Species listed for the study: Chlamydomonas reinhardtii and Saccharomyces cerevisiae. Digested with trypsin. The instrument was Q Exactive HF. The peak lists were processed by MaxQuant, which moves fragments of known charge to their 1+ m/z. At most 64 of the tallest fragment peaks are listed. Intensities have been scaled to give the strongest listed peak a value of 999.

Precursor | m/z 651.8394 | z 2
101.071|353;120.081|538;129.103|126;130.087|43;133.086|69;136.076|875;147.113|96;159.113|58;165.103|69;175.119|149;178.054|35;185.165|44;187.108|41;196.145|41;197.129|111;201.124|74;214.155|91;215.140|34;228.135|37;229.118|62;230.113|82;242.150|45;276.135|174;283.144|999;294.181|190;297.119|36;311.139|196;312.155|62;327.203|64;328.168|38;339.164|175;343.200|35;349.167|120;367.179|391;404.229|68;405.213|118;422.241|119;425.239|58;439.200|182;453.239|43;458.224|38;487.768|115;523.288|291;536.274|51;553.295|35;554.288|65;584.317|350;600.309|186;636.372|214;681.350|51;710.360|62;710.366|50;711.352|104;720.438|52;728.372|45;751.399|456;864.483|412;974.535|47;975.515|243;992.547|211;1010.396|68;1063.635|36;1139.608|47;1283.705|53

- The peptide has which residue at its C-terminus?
  Lysine, written K.

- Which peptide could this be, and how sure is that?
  {"YFQIDLTQFK": "almost certain"}

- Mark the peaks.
  283.144 (a2); 136.076 (immonium Y); 120.081 (immonium F); 751.399 (y6); 864.483 (y7); 101.071 (immonium Q); 523.288 (y4); 975.515 (y8-NH3); 636.372 (y5); 992.547 (y8); 311.139 (b2); 294.181 (y2); 439.200 (b3); 276.135 (int FQ); 129.103 (y1-H2O); 422.241 (y3); 405.213 (y3-NH3); 487.768 (y8-H2O(2+)); 197.129 (int LT-H2O); 147.113 (y1); 214.155 (int QI-CO); 230.113 (int TQ); 201.124 (int ID-CO); 404.229 (y3-H2O); 229.118 (int ID); 974.535 (y8-H2O); 1139.608 (y9); 242.150 (int QI); 130.087 (y1-NH3); 458.224 (int DLTQ); 343.200 (int LTQ); 215.140 (int LT)